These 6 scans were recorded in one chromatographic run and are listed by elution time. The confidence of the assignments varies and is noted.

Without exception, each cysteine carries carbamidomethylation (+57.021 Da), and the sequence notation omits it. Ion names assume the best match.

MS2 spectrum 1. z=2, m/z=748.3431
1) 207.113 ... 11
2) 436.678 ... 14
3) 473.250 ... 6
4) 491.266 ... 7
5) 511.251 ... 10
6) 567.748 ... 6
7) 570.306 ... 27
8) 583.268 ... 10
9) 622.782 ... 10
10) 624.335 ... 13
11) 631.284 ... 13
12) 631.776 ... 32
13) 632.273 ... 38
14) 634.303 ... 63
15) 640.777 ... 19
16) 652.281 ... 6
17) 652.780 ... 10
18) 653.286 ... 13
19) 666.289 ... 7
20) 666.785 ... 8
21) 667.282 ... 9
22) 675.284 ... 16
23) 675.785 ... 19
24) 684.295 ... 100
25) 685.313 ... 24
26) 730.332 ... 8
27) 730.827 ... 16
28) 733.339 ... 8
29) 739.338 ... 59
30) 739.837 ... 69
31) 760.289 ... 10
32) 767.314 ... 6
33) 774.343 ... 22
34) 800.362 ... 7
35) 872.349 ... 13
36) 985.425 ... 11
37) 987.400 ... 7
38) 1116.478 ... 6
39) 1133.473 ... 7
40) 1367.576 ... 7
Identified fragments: y4 511.251, y5 624.335, y9 1133.473, y10++ 631.284, b4 491.266, b7 872.349, b7++ 436.678, b8 985.425, b10++ 631.776, b11++ 675.284, y6-NH3 760.289, y8-H2O 987.400, y10-NH3++ 622.782, b4-H2O 473.250, b11-H2O++ 666.289, b11-NH3++ 666.785, a2 207.113, precursor-H2O++ 739.338, precursor-NH3++ 739.837, b10++ isotope 632.273, b11-NH3++ isotope 667.282, b11++ isotope 675.785
Proposed sequence: AYKQEVDLYNSK with a calcium ion in place of two protons (+37.947 Da); the site is not settled, 0.90
Neutral mass: 1494.672 Da

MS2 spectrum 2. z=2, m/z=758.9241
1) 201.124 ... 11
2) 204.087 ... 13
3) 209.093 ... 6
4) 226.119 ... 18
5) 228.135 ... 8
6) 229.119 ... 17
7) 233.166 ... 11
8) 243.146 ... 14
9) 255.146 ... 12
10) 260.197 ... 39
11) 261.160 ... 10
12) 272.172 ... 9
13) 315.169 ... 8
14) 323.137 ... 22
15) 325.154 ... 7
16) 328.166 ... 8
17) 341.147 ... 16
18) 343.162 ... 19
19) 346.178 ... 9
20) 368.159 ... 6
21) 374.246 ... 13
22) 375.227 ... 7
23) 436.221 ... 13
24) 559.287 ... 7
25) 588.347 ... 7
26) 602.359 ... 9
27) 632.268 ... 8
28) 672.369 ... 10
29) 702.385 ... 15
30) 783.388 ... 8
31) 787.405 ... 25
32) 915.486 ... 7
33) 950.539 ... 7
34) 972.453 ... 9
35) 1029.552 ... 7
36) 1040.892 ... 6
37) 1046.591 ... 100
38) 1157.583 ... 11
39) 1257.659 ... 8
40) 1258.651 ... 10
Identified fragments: y2 260.197, y3 375.227, y5 602.359, y9 1046.591, y12++ 702.385, b2 229.119, b3 343.162, b8 915.486, b9 1029.552, b11 1257.659, b3-H2O 325.154, a2 201.124, a3 315.169, int. NI 228.135, int. NK 243.146, int. PFT-H2O 328.166, int. PFT 346.178, int. PFTVN 559.287, b11 isotope 1258.651
Proposed sequence: LN[+0.9840]NKPFTVNIDIK, 0.60; LNN[+0.9840]KPFTVNIDIK, 0.40
The peaks do not settle the modification site.
Source protein: Arylphorin (LOC113516268, Q24995)
Neutral mass: 1515.834 Da

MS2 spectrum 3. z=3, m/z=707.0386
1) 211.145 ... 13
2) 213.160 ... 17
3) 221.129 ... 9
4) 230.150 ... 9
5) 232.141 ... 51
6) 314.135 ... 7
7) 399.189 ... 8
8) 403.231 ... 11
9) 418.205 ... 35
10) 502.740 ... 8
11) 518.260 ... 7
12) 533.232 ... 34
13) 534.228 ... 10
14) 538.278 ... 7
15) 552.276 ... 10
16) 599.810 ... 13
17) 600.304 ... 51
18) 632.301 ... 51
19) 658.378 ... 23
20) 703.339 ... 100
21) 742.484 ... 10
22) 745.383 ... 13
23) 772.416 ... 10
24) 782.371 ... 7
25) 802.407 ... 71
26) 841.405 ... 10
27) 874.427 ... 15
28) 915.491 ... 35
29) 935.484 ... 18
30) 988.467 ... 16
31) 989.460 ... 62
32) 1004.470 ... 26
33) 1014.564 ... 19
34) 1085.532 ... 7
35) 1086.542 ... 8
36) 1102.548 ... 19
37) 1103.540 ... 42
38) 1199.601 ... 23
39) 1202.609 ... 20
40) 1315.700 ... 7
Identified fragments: y6 658.378, y7 772.416, y8 935.484, b10 1085.532, b7-H2O 782.371, b10 isotope 1086.542
Proposed sequence: EQGKN[+0.9840]ELITAVYNPTAEIK, 0.45; EQ[+0.9840]GKNELITAVYNPTAEIK, 0.10
The peaks do not settle the modification site.
Neutral mass: 2118.094 Da

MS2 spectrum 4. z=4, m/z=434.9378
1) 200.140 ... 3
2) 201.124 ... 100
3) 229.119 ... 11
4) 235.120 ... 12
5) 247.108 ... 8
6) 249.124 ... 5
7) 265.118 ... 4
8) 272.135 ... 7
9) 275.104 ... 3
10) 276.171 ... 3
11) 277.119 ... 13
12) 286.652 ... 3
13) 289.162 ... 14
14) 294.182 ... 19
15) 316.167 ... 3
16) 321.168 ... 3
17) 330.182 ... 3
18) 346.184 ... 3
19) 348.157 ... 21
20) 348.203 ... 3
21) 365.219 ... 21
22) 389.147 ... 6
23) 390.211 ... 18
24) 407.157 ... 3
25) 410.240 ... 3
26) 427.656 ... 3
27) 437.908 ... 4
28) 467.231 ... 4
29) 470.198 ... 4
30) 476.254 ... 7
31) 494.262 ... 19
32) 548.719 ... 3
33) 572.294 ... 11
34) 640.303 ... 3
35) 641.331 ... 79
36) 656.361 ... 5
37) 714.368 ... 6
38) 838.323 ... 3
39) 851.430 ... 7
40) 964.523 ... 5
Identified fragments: y2 289.162, y3 390.211, y5 640.303, b3 407.157, y2-NH3 272.135, b2-H2O 275.104, b3-H2O 389.147, a2 265.118
Proposed sequence: EYNVEANM[+15.9949]ESYTNR isolated at M+1, 0.85
Calculated mass: 1734.7155 Da
Backbone bonds with an ion: 4 of 13
Source protein: Arylphorin (LOC113516268, Q24995)
Neutral mass: 1735.722 Da (M+1 peak)
Residues whose order the peaks leave open: E1-N3, V4-E9, S10-Y11, N13-R14

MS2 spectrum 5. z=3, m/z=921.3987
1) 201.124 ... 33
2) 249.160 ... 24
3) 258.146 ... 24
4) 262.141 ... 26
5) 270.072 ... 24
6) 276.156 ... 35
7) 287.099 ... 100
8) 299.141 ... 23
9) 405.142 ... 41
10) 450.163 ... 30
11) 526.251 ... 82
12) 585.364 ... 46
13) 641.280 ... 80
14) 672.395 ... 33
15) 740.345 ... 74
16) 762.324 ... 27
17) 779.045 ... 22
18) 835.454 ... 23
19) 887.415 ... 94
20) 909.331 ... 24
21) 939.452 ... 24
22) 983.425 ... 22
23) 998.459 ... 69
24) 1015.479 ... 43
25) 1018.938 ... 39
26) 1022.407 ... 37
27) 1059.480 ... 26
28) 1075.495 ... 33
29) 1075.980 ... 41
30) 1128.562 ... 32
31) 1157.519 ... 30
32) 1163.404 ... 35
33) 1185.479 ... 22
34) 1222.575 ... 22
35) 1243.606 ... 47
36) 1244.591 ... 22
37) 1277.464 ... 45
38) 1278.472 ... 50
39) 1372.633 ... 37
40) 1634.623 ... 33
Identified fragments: y2 276.156, y4 526.251, y5 641.280, y6 740.345, y7 887.415, y8 1015.479, y9 1128.562, y10 1243.606, y11 1372.633, y16++ 983.425, y17++ 1018.938, y18++ 1075.495, b3 287.099, b4 450.163, b11 1277.464, b14 1634.623, y2-H2O 258.146, y8-NH3 998.459, b3-NH3 270.072, b11 isotope 1278.472
Proposed sequence: NGDYYLANDDNIEDIQFVDSYEK and a sodium ion in place of a proton (+21.982 Da), position not fixed by the fragments, 0.90
Source protein: Arylphorin-like (LOC113516215, A0ABM3N0F0)
Neutral mass: 2761.174 Da

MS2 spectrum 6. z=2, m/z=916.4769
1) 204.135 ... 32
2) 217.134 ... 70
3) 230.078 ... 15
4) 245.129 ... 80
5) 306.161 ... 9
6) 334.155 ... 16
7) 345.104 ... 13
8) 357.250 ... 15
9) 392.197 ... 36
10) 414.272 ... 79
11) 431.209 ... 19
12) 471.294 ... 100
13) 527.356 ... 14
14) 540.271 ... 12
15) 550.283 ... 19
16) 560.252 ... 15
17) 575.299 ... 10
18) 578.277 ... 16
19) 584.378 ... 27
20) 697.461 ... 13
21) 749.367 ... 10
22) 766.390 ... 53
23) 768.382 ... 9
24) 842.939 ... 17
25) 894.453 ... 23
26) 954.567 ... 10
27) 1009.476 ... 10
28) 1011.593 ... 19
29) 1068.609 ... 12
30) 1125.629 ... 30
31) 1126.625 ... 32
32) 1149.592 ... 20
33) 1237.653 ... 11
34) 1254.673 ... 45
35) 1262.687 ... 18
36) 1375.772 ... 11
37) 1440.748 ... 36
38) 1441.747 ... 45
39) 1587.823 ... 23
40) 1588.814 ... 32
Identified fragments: none made
Proposed sequence: not identified
Neutral mass: 1830.939 Da

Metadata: The sample was sourced from Galleria mellonella. The study asks whether wax worm (Galleria mellonella larva) saliva and its enzymes oxidize and depolymerize polyethylene. Saliva proteins were profiled by shotgun proteomics, and fractions from size exclusion and ion exchange chromatography were analysed to narrow down candidate oxidases. Saliva diluted in Tris-Cl/NaCl/DTT/glycerol buffer; tryptic peptides separated on Easy-nLC 1000 with PepMap C18 (15 cm), 60 min gradient; Q Exactive HF, data-dependent top-15 HCD, positive mode; Sequest/Proteome Discoverer search. Sample conditions: material: saliva; time: larva; medium: beeswax. enzyme=trypsin. For these measurements the instrument was Q Exactive HF.